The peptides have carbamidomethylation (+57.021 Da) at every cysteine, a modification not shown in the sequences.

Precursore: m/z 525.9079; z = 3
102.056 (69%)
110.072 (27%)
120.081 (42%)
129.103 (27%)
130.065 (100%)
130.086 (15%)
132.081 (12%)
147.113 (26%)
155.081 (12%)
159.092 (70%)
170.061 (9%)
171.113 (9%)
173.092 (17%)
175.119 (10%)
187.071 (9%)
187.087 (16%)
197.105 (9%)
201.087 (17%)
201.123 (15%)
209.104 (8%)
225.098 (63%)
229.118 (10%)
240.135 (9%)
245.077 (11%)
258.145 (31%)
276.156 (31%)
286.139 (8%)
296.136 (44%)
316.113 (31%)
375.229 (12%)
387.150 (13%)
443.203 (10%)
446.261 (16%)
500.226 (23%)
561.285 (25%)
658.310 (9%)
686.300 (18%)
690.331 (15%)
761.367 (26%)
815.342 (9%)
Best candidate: SHAFGWEAEDAVEK 0.99
Theoretical neutral mass: 1574.7001 Da; Intensity explained: 82%; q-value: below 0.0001; Source protein: Cysteine desulfurase IscS (iscS, A0ABR4R9D3); Location: 39-52; Observed mass: 1574.702 Da; Order not fixed by the main ion series: S1-H2
Ions assigned: 102.056 is imm E, 110.072 is imm H, 120.081 is imm F, 129.103 is y1-H2O, 130.086 is y1-NH3, 147.113 is y1, 159.092 is imm W, 171.113 is int(AV), 173.092 is int(EA-CO), 187.071 is int(DA), 197.105 is a2, 201.087 is int(EA), 201.123 is int(VE-CO), 209.104 is int(HA), 225.098 is b2, 229.118 is int(VE), 245.077 is int(ED), 258.145 is y2-H2O, 276.156 is y2, 286.139 is int(DAV), 296.136 is b3, 316.113 is int(AED), 375.229 is y3, 387.150 is int(AEDA), 443.203 is b4, 446.261 is y4, 500.226 is b5, 561.285 is y5, 658.310 is a6, 686.300 is b6, 690.331 is y6, 761.367 is y7, 815.342 is b7

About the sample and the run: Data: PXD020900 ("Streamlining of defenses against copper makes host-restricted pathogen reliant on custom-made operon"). In terms of species, the sample is from Bordetella bronchiseptica. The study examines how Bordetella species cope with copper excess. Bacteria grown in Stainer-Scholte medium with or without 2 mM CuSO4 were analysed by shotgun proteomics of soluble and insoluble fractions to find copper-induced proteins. Recorded for this sample: material: cells; medium: Stainer-Scholte medium. Digestion was done with trypsin. These spectra were measured on Q Exactive.